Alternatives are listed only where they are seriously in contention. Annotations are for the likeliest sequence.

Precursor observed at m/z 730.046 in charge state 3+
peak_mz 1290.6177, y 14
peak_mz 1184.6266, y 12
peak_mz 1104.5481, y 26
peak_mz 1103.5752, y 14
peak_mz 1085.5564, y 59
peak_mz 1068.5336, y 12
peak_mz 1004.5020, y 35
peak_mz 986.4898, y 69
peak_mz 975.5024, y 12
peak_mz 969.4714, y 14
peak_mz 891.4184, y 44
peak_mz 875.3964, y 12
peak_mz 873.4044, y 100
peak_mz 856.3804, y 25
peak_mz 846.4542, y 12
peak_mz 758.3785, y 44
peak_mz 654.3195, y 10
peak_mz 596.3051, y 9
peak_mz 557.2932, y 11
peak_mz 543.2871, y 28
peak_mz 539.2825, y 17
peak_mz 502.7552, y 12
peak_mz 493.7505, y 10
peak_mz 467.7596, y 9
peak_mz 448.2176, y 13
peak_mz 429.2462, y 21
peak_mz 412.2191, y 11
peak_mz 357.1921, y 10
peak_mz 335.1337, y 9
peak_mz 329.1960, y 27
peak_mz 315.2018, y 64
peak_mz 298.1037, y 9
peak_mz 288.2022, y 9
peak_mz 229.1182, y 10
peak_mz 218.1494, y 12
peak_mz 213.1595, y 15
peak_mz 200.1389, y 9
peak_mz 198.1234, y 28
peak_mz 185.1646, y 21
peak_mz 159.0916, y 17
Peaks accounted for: y(2) 218.1494 | y(3) 315.2018 | y(4) 429.2462 | y(5) 543.2871 | y(7) 758.3785 | y(8) 873.4044 | y(9) 986.4898 | y(9) 2+ 493.7505 | y(10) 1085.5564 | y(11) 1184.6266 | b(5) 557.2932 | b(8) 891.4184 | b(9) 1004.5020 | b(9) 2+ 502.7552 | b(10) 1103.5752 | y(2)-H2O 200.1389 | y(4)-NH3 412.2191 | y(6)-NH3 654.3195 | y(8)-NH3 856.3804 | y(10)-NH3 1068.5336 | b(3)-H2O 298.1037 | b(5)-H2O 539.2825 | b(6)-H2O 596.3051 | internal-LV-CO 185.1646 | internal-LV 213.1595 | internal-LD 229.1182 | internal-GYN 335.1337 | internal-LGYN 448.2176
Call: EADKLGYNLVVLDSQNNPAK
Est. probability: 0.99
Modified residues: none
Formula: C95H154N26O33
Calculated mass: 2187.1172 Da
Bond coverage: 11 of 19
Taxon: Escherichia coli
Neutral mass: 2187.116 Da

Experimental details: The biological material was derived from Escherichia coli. Proteins were digested with trypsin. The peptide ions were fragmented by HCD; the mass spectrometer was Q Exactive.